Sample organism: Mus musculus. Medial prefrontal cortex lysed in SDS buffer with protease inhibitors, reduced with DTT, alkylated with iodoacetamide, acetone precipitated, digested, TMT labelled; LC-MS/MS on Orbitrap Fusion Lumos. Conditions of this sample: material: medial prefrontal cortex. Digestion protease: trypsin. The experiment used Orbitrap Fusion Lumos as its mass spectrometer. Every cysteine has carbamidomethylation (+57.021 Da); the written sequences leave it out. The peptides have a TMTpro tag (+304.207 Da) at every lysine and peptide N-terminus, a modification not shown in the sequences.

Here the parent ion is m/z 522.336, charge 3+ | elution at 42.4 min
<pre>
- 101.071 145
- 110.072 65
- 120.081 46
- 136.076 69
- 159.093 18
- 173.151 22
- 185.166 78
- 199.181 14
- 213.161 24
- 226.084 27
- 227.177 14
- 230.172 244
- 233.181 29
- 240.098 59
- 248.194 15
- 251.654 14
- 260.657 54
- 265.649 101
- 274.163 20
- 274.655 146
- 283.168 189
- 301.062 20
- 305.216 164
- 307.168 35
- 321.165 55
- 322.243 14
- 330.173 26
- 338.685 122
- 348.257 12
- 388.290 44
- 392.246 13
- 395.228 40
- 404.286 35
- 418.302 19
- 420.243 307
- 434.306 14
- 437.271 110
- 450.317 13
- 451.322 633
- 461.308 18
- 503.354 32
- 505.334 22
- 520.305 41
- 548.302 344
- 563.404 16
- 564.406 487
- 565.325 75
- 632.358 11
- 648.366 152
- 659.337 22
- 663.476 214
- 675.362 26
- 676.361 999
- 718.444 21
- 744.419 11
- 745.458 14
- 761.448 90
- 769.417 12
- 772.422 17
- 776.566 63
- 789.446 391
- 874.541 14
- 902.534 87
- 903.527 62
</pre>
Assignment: DQQLLVLK, probability 0.99
Chemical formula: C59[13C]14H127N13[15N]4O19; Calculated mass: 1563.9845 Da; Explained intensity: 68%; Bonds covered: 7 of 7; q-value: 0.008; From protein: Acyl-CoA:lysophosphatidylglycerol acyltransferase 1 (Lpgat1, Q91YX5); Precursor neutral mass: 1563.986 Da; Residues the ladder does not order: none
Assigned peaks:
- immonium Q, 101.07
- internal LV-CO, 185.17
- internal LL-CO, 199.18
- internal LV, 213.16
- internal LL, 227.18
- cleaved tag, 305.22
- a1, 392.25
- b1, 420.24
- y1, 451.32
- a2, 520.31
- b2, 548.30
- y2, 564.41
- a3, 648.37
- b3-NH3, 659.34
- y3, 663.48
- b3, 676.36
- a4, 761.45
- b4-NH3, 772.42
- y4, 776.57
- b4, 789.45
- a5, 874.54
- b5, 902.53